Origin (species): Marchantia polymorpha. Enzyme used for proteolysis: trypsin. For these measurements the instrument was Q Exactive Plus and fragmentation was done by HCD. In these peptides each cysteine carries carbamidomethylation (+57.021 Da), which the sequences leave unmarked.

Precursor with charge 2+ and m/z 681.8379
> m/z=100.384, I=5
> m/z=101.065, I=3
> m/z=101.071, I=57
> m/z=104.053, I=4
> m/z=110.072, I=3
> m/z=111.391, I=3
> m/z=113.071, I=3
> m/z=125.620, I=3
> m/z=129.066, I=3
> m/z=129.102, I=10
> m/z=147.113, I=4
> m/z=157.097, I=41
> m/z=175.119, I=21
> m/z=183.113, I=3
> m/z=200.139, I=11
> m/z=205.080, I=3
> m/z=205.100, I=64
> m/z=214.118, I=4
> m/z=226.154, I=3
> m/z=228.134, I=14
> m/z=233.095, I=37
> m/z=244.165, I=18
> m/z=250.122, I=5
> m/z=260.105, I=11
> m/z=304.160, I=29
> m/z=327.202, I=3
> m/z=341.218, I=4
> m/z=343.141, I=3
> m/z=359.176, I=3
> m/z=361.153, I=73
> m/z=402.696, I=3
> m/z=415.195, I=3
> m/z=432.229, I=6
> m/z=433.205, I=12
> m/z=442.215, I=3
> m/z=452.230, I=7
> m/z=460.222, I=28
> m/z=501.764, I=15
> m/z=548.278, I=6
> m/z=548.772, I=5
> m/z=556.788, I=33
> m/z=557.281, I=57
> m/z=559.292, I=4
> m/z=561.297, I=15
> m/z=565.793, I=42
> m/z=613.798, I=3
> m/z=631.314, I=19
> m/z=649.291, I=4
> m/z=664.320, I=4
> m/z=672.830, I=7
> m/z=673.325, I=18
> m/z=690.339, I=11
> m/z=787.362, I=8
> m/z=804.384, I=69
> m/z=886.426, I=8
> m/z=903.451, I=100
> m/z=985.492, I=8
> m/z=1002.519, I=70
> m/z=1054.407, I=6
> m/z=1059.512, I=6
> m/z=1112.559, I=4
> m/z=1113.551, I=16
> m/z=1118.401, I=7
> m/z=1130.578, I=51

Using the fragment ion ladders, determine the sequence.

The precursor, m/z 681.8379 with charge state 2+, has neutral mass 1361.661 Da.

y ions, from the C-terminus, starting at water plus a proton (19.018):
y1 175.119: +156.101 = R
y2 304.160: +129.041 = E
y3 433.205: +129.045 = E
y4 561.297: +128.092 = K
y5 690.339: +129.042 = E
y6 804.384: +114.045 = N
y7 903.451: +99.067 = V
y8 1002.519: +99.068 = V
y9 1130.578: +128.059 = Q
Subtracting the last y ion from MH+: 232.09 = maybe M + T; order not shown

Here is the b series, read from the N-terminus and starting from a proton (1.007):
b2 233.095: +232.088 = maybe M + T; order not shown
b3 361.153: +128.058 = Q
b4 460.222: +99.069 = V
b5 559.292: +99.070 = V
b ion 1059.512: +500.220 = a gap (residues unknown)
Going from the last b ion to the whole peptide (MH+ minus water): 285.15 = maybe E + R, or V + W; order not shown

Partial sequence: [232.088]QVVNEKEER.

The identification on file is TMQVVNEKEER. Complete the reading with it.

TM weighs 232.088, for the gap of 232.088.
Whole peptide: calculated 1361.661 Da, measured 1361.661.

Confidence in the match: 99%
Labelled peaks:
101.07  imm(Q)
104.05  imm(M)
175.12  y1
200.14  internal-QV-CO
205.10  a2
214.12  internal-VN
228.13  internal-QV
233.10  b2
260.11  internal-MQ
304.16  y2
327.20  internal-QVV
343.14  b3-H2O
359.18  internal-MQV
361.15  b3
402.70  y6++
415.20  y3-H2O
432.23  a4
433.21  y3
442.22  b4-H2O
452.23  y7++
460.22  b4
501.76  y8++
556.79  y9-H2O++
557.28  y9-NH3++
559.29  b5
561.30  y4
565.79  y9++
631.31  y10++
672.83  prec-H2O++
690.34  y5
787.36  y6-NH3
804.38  y6
886.43  y7-NH3
903.45  y7
985.49  y8-NH3
1002.52  y8
1059.51  b9
1112.56  y9-H2O
1113.55  y9-NH3
1130.58  y9